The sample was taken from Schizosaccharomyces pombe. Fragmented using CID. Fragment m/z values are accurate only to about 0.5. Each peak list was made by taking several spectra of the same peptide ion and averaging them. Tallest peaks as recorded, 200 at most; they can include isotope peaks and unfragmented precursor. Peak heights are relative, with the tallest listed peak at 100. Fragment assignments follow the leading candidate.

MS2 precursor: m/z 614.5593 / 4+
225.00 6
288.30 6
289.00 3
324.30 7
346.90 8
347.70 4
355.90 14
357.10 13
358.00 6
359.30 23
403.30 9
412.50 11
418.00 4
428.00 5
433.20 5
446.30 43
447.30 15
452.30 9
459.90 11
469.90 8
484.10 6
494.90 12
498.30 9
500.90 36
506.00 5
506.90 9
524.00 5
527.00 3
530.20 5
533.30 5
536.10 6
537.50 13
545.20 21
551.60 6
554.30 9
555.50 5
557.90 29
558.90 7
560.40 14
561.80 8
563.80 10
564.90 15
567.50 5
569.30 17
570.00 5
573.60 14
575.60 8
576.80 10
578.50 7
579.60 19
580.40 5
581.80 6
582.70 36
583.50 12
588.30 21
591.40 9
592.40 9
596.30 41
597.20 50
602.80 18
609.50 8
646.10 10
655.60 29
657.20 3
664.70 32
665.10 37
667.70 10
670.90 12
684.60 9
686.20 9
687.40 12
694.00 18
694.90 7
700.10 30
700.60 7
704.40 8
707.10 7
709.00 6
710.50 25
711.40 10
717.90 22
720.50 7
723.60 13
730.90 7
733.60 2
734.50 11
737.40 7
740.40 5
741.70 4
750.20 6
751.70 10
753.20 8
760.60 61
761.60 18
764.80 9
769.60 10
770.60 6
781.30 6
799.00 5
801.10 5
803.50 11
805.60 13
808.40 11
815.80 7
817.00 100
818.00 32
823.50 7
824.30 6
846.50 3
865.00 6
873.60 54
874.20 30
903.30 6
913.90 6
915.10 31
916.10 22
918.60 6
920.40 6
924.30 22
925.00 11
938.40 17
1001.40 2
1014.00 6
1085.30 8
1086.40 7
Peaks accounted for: 288.30 -> y2, 359.30 -> y3, 446.30 -> y4, 609.50 -> y5, 710.50 -> y6, 355.90 -> y6^2, 686.20 -> y12^2, 588.30 -> y15^3, 938.40 -> b9, 655.60 -> b12^2, 760.60 -> b14^2, 873.60 -> b16^2, 582.70 -> b16^3, 924.30 -> b17^2, 700.10 -> b19^3, 591.40 -> y5-H2O, 918.60 -> y8-H2O, 920.40 -> b9-H2O, 915.10 -> b17-H2O^2, 412.50 -> b8^2 or y7^2, 469.90 -> b9^2 or b13^3, 545.20 -> y14^3 or b15^3, 817.00 -> y14^2 or b15^2, 447.30 -> y4 isotope, 711.40 -> y6 isotope
Matches:
- AGGHHSFEDFHSPILLTYSAIR 99%
Chemical formula: C112H163N31O32
Monoisotopic mass: 2454.2080 Da
Explained intensity: 37%
Protein match: Fatty acid synthase subunit beta (fas1, Q9UUG0)
Taxon: Schizosaccharomyces pombe